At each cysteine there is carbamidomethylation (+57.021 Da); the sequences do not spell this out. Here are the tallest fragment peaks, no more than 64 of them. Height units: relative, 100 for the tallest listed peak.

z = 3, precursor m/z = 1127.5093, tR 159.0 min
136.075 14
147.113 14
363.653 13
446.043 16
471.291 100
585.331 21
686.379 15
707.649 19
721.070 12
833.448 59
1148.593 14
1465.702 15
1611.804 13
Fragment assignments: 136.075 is Y immonium | 147.113 is y(1) | 471.291 is y(4) | 585.331 is y(5) | 686.379 is y(6) | 833.448 is y(7) | 1148.593 is y(10) | 1465.702 is y(13)
ID: VSDYTAFM(ox)YMGDLIEYTDTDSLFTNPQVK, 45%; or VSDYTAFMYM(ox)GDLIEYTDTDSLFTNPQVK, 45%
The fragments leave the site open.
Observed mass: 3379.506 Da

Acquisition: Recorded for this sample: organism: microbial mat metagenome (Epsilon- and Gammaproteobacteria); material: filamentous microbial biofilm; setting: shallow-water marine gas vent, about 3 m depth; extract: total protein, Laemmli buffer and urea, in-gel trypsin digest; method: label-free nanoLC-MS/MS, C18, Q Exactive HF, data-dependent acquisition. For digestion, trypsin was used.